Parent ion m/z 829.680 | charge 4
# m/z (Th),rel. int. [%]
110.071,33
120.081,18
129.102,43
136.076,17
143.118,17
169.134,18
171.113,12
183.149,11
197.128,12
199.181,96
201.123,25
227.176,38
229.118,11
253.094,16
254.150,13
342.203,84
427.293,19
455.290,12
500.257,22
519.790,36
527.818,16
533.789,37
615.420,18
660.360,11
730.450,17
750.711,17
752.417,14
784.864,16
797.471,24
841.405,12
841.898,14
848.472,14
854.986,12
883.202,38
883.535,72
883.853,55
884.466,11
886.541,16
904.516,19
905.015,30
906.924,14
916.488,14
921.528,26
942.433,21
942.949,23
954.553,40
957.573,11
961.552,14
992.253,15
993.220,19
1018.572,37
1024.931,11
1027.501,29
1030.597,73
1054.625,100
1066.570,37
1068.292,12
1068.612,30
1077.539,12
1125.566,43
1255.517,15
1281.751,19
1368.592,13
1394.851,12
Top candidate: HDASKPLFGLPVGIAMLSLIEQDHMDGGPNR
Posterior probability: 90%
PTMs: none
Explained intensity: 24%
Bonds covered: 11 of 30
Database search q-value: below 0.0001
From protein: GreA/GreB family elongation factor (Amuc_0531, B2UNZ9)
Protein's organism: Akkermansia muciniphila
Observed mass: 3314.691 Da
Stretches of unproven order: H1-D2, A3-L10, P11-V12, S18-L19, E21-D26, G27-R31
Ions assigned: H immonium at 110.071, F immonium at 120.081, b2 at 253.094, PVG internal at 254.150, LSLI internal at 427.293, y5 at 500.257, b10++ at 533.789, b13++ at 660.360, y21+++ at 750.711, b15++ at 752.417, y14++ at 784.864, y15++ at 841.405, y16++ at 906.924, y17++ at 942.433, y19++ at 1027.501, b10 at 1066.570, y21++ at 1125.566, y11 at 1255.517, y12 at 1368.592

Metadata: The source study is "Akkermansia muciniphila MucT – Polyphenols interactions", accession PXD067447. The analysed material came from Akkermansia muciniphila ATCC BAA-835. Experimental condition: strain: MucT (ATCC BAA-835); material: cells; medium: basal medium; treatment: vehicle control; time: 21 h. Protein cleavage by trypsin. Recorded with HCD fragmentation (instrument: Orbitrap Exploris 480).